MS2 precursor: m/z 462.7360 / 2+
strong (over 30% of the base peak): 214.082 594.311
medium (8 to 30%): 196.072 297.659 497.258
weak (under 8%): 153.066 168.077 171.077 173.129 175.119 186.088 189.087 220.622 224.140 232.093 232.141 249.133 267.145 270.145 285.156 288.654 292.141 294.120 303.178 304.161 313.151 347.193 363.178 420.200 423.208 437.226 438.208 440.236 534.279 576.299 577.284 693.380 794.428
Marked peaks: y1 (175.12), y2 (232.14), y3 (303.18), y4 (440.24), y4(2+) (220.62), y5 (497.26), y5(2+) (249.13), y6 (594.31), y6(2+) (297.66), y7 (693.38), y7(2+) (347.19), y8 (794.43), b2 (232.09), y4-17 (423.21), y6-17 (577.28), b2-18 (214.08), b3-18 (313.15), int PGH (292.14), int PGHA (363.18), int PGHAG (420.20)
Putative peptide: [+43.0058]-STVPGHAGR
Match confidence: 0.99
Mods: carbamylation on the N-terminus
Molecular formula: C37H61N15O13
Intensity explained: 82%
Bonds covered: 8 of 8
Organism: Homo sapiens

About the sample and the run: Sample from Homo sapiens. Sample details: clinical group: histologically normal; time: adult; material: CD4+ T cells; extract: basic reversed-phase peptide fractionation; method: basic reversed-phase fractionation, LTQ Orbitrap Elite; fraction: 06. The protease here was trypsin. The experiment used HCD for fragmentation.